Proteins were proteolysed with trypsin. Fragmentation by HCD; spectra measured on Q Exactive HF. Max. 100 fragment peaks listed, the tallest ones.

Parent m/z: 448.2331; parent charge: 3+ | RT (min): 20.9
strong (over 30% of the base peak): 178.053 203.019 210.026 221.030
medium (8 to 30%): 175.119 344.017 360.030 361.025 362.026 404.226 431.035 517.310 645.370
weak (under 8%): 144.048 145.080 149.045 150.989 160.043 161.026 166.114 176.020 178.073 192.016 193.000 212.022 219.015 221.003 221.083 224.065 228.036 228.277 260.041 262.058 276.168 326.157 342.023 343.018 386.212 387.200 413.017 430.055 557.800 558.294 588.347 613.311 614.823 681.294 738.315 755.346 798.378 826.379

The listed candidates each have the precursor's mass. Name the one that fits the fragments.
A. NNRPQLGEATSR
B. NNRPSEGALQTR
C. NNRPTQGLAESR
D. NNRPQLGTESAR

(B)
Count of matched b and y ions: 3 for A, 10 for B, 3 for C and 3 for D.

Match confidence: high, 99%
Fragment assignments: 175.119 [y1], 276.168 [y2], 386.212 [y3-H2O], 387.200 [y3-NH3], 404.226 [y3], 517.310 [y4], 557.800 [y10++], 588.347 [y5], 614.823 [y11++], 645.370 [y6], 681.294 [b6-NH3], 738.315 [b7-NH3], 755.346 [b7], 826.379 [b8]